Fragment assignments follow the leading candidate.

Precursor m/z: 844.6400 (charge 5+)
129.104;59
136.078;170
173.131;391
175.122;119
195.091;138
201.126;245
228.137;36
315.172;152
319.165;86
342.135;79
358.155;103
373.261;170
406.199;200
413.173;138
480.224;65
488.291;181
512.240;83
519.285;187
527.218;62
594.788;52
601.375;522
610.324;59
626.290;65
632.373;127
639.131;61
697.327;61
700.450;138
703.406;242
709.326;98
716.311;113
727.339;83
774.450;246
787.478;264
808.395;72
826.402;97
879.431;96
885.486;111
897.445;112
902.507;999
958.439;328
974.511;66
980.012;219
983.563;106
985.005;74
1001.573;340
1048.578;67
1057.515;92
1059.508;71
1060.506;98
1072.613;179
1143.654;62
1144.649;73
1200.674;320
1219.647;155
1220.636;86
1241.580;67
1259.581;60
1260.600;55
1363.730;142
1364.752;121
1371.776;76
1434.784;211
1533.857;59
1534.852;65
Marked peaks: 129.104 is a1, 136.078 is imm. Y, 195.091 is y4-NH3++, 315.172 is internal GKE, 319.165 is y3, 342.135 is internal PDE, 406.199 is y4, 413.173 is internal PDEA, 512.240 is internal PDEAV, 519.285 is y5, 632.373 is y6, 703.406 is y7, 774.450 is y8, 885.486 is y9-NH3, 902.507 is y9, 983.563 is y10-H2O, 1001.573 is y10, 1072.613 is y11, 1143.654 is y12, 1144.649 is y12 13C, 1200.674 is y13, 1363.730 is y14, 1434.784 is y15, 1533.857 is y16, 1534.852 is y16 13C
Possible sequences:
1. (+43.01)-IQKLLQDFFNGKELNKSINPDEAVAYGAAVQAAILSGDK [probable, 90%]
Modified residues: carbamylation on the N-terminus
Monoisotopic mass: 4218.1961 Da
Intensity explained: 48%
From protein: Heat shock cognate 71 kDa protein (HSPA8, P11142)
Protein's organism: Homo sapiens
Precursor neutral mass: 4218.164 Da
Residues whose order the peaks leave open: I1-A23, G37-K39

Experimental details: Organism(s): Homo sapiens. Protease used: trypsin. The peptide ions were fragmented by HCD.